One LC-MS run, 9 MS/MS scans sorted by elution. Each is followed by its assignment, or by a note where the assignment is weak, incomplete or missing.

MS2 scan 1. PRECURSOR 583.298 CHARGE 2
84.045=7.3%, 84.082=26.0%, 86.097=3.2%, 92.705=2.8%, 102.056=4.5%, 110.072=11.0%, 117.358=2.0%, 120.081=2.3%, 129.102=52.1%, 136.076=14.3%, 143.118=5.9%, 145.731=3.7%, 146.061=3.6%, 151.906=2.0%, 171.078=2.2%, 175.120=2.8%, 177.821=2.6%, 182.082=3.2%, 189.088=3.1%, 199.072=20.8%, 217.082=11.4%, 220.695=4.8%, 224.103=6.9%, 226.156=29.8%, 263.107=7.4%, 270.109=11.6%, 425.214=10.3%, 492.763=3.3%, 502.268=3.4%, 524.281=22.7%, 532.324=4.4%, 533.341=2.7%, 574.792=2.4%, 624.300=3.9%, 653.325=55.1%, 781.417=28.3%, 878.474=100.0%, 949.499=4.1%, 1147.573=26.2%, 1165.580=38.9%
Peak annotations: 182.082 y_1, 425.214 y_3, 524.281 y_4, 653.325 y_5, 781.417 y_6, 878.474 y_7, 949.499 y_8, 217.082 b_2, 492.763 b_9++, 199.072 b_2-H2O, 270.109 b_3-H2O, 624.300 b_6-H2O, 102.056 a_1, 189.088 a_2, 1165.580 p, 226.156 internal PK, 84.045 immonium E-H2O, 84.082 immonium K-NH3, 136.076 immonium Y
Sequence: ESAPKEVSRY
Estimated confidence: confident, 99%
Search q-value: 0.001 | From protein: cAMP and cAMP-inhibited cGMP 3',5'-cyclic phosphodiesterase 10A (PDE10A, Q9Y233)

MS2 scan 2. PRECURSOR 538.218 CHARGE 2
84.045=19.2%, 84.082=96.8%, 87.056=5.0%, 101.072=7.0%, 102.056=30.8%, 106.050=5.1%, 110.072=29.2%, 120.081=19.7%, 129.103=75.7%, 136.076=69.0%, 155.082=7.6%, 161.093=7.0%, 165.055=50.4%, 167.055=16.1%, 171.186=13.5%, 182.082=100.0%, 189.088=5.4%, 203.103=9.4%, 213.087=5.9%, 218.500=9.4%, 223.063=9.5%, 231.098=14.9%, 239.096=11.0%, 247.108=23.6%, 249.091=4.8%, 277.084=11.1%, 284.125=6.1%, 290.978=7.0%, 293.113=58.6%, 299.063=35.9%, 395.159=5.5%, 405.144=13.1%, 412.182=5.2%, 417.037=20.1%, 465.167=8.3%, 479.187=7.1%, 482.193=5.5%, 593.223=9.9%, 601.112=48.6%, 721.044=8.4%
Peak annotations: 182.082 y_1, 189.088 b_2, 465.167 b_4, 593.223 b_5, 293.113 y_2-H2O, 161.093 a_2, 405.144 internal M[+15.9949]EQ, 84.045 immonium E-H2O, 101.072 immonium Q, 102.056 immonium E, 136.076 immonium Y
Sequence: STM[+15.9949]EQATEY
Estimated confidence: confident, 99%
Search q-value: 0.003 | From protein: E3 ubiquitin-protein ligase HUWE1 (HUWE1, Q7Z6Z7)

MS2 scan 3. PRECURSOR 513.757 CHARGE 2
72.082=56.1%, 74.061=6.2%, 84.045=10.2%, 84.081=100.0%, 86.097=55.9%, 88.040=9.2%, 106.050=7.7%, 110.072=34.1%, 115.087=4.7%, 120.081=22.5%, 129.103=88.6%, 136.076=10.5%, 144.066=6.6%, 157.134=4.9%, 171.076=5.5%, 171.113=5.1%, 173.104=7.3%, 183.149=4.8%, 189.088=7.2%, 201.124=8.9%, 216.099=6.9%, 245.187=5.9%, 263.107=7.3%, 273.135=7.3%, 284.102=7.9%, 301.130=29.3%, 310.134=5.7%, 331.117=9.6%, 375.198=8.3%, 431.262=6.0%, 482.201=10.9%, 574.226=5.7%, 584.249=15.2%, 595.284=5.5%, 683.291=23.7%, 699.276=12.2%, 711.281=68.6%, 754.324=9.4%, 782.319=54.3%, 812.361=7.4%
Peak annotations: 245.187 y_2, 301.130 b_2, 574.226 b_5, 711.281 b_6, 782.319 b_7, 273.135 a_2, 683.291 a_6, 754.324 a_7, 84.045 immonium E-H2O, 86.097 immonium L/I, 110.072 immonium H, 136.076 immonium Y
Sequence: YHESGHAII
Estimated confidence: probable, 90%
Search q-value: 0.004 | From protein: ATP-dependent zinc metalloprotease YME1L1 (YME1L1, Q96TA2)

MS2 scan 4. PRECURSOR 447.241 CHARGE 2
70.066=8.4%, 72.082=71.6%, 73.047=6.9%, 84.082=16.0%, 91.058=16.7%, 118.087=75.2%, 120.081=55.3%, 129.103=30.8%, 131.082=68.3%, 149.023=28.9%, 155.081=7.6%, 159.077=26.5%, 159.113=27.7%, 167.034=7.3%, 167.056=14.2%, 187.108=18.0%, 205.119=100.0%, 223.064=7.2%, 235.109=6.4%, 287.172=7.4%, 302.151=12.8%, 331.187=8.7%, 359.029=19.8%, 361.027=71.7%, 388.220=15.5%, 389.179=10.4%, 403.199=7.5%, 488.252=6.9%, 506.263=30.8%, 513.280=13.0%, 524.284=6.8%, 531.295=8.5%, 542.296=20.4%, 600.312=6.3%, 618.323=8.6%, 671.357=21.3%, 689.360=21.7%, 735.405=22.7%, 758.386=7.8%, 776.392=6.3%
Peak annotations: 118.087 y_1, 205.119 y_2, 506.263 y_5, 735.405 y_7, 159.077 b_2, 287.172 b_3, 388.220 b_4, 542.296 b_6, 689.360 b_7, 776.392 b_8, 187.108 y_2-H2O, 488.252 y_5-H2O, 524.284 b_6-H2O, 671.357 b_7-H2O, 758.386 b_8-H2O, 131.082 a_2, 155.081 internal PG, 235.109 internal FS, 302.151 internal PGF, 403.199 internal TPGF, 70.066 immonium P, 72.082 immonium V, 84.082 immonium K-NH3, 120.081 immonium F
Sequence: SAKTPGFSV
Estimated confidence: confident, 99%
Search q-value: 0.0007 | From protein: Protein AATF (AATF, Q9NY61)

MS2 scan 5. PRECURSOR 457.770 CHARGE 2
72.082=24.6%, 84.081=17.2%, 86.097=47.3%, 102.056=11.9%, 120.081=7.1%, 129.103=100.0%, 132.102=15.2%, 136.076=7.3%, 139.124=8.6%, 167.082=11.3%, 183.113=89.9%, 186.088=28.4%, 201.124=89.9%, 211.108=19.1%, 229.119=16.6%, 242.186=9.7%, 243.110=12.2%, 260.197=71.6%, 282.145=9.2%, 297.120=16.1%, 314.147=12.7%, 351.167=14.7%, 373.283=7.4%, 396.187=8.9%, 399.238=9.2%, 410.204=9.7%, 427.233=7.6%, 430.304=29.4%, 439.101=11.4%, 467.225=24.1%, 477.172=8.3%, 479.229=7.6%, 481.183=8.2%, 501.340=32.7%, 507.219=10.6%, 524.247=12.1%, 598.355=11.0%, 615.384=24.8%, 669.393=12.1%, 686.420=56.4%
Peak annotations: 132.102 y_1, 260.197 y_2, 373.283 y_3, 430.304 y_4, 501.340 y_5, 615.384 y_6, 686.420 y_7, 229.119 b_2, 242.186 y_2-H2O, 598.355 y_6-NH3, 669.393 y_7-NH3, 211.108 b_2-H2O, 282.145 b_3-H2O, 396.187 b_4-H2O, 467.225 b_5-H2O, 524.247 b_6-H2O, 102.056 a_1, 201.124 a_2, 186.088 internal AN, 243.110 internal NAG, 314.147 internal ANAG, 72.082 immonium V, 84.081 immonium K-NH3, 86.097 immonium L/I
Sequence: EVANAGIKL
Estimated confidence: confident, 99%
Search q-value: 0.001 | From protein: Transcription intermediary factor 1-alpha (TRIM24, O15164)

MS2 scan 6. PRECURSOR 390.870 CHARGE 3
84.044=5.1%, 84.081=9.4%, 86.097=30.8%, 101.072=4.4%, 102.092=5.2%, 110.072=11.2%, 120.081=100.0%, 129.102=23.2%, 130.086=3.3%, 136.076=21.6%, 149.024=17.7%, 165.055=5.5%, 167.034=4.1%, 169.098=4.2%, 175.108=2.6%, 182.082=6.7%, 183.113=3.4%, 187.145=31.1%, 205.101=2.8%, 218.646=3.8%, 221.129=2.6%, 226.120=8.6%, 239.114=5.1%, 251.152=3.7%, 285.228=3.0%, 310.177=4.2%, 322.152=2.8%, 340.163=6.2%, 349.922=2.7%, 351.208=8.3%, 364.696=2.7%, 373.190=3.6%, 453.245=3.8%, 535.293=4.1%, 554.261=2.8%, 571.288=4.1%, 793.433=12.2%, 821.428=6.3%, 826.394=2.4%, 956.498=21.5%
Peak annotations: 182.082 y_1, 310.177 y_2, 571.288 y_4, 821.428 y_6, 554.261 y_4-NH3, 221.129 a_2, 239.114 internal TH, 251.152 internal HI, 322.152 internal TTH-H2O, 340.163 internal TTH, 453.245 internal TTHI, 84.081 immonium K-NH3, 86.097 immonium L/I, 110.072 immonium H, 120.081 immonium F, 136.076 immonium Y
Sequence: FTTHIFNKY
Estimated confidence: confident, 99%
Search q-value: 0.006 | From protein: Zinc finger protein 610 (ZNF610, Q8N9Z0)

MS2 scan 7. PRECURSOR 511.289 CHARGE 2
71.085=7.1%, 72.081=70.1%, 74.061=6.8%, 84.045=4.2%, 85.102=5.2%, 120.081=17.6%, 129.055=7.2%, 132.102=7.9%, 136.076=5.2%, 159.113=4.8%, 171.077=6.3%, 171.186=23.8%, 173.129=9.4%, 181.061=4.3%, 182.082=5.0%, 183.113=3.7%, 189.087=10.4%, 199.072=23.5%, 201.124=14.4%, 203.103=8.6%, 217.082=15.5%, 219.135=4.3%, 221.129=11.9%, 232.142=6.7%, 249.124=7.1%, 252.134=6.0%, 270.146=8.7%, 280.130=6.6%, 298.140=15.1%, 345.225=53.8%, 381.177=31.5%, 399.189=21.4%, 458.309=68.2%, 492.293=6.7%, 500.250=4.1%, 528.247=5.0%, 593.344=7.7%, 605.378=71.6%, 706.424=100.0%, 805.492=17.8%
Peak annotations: 132.102 y_1, 345.225 y_3, 458.309 y_4, 605.378 y_5, 706.424 y_6, 805.492 y_7, 217.082 b_2, 199.072 b_2-H2O, 298.140 b_3-H2O, 399.189 b_4-H2O, 189.087 a_2, 173.129 internal VT-CO, 183.113 internal VT-H2O, 201.124 internal VT, 221.129 internal TF-CO, 249.124 internal TF, 72.081 immonium V, 74.061 immonium T, 84.045 immonium E-H2O, 120.081 immonium F
Sequence: ESVTFIGRL
Estimated confidence: confident, 99%
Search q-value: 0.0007 | From protein: WASH complex subunit 5 (WASHC5, Q12768)

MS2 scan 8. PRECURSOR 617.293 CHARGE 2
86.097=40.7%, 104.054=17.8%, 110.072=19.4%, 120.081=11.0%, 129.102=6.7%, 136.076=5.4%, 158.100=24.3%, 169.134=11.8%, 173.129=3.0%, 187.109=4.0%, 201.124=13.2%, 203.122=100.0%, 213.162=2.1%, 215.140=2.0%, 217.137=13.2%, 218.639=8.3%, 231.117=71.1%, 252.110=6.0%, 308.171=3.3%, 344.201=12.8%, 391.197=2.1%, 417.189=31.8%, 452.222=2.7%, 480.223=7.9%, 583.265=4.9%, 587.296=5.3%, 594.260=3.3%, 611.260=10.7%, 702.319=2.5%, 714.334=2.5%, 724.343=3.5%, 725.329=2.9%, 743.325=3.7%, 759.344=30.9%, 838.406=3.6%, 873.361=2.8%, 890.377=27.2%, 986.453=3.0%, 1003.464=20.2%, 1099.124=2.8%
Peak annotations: 417.189 y_3, 587.296 y_5, 702.319 y_6, 759.344 y_7, 890.377 y_8, 1003.464 y_9, 231.117 b_2, 344.201 b_3, 873.361 y_8-NH3, 986.453 y_9-NH3, 203.122 a_2, 213.162 internal VI, 252.110 internal HN, 308.171 internal GLH, 86.097 immonium L/I, 104.054 immonium M, 110.072 immonium H, 120.081 immonium F
Sequence: MVIMGDGLHNF
Estimated confidence: likely, 80%
Not ruled out: MVIMGDGIHNF, unlikely, 15%

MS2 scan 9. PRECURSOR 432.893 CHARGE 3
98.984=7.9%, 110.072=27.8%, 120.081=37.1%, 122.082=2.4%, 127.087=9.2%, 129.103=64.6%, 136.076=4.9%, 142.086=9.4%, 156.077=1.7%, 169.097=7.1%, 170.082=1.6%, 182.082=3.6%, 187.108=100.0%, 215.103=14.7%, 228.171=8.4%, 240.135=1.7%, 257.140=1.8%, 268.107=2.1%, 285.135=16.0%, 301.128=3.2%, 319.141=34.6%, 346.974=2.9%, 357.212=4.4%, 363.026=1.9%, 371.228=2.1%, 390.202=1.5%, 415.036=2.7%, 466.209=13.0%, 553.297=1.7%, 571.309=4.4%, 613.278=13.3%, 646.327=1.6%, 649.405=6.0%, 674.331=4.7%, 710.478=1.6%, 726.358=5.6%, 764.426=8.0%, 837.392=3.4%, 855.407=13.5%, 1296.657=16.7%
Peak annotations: 182.082 y_1, 319.141 y_2, 466.209 y_3, 613.278 y_4, 726.358 y_5, 855.407 y_6, 215.103 b_2, 571.309 b_5, 301.128 y_2-H2O, 837.392 y_6-H2O, 553.297 b_5-H2O, 187.108 a_2, 1296.657 p, 228.171 internal VK, 257.140 internal FH-CO, 285.135 internal FH, 357.212 internal VKE, 371.228 internal KEI, 390.202 internal EIF, 110.072 immonium H, 120.081 immonium F, 136.076 immonium Y
Sequence: DVVKEIFFHY
Estimated confidence: confident, 99%
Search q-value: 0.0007 | From protein: Cold shock domain-containing protein E1 (CSDE1, O75534)

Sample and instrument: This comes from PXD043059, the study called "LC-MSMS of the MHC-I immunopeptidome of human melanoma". The biological source of the sample is Homo sapiens. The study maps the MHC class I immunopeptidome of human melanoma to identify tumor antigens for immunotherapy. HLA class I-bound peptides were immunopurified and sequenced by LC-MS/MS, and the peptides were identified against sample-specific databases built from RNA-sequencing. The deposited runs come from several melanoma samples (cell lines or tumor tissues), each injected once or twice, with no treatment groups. The sample: extract: MHC class I immunoprecipitated peptides. No protease was added before measurement. Measurements were performed with orbitrap as the instrument.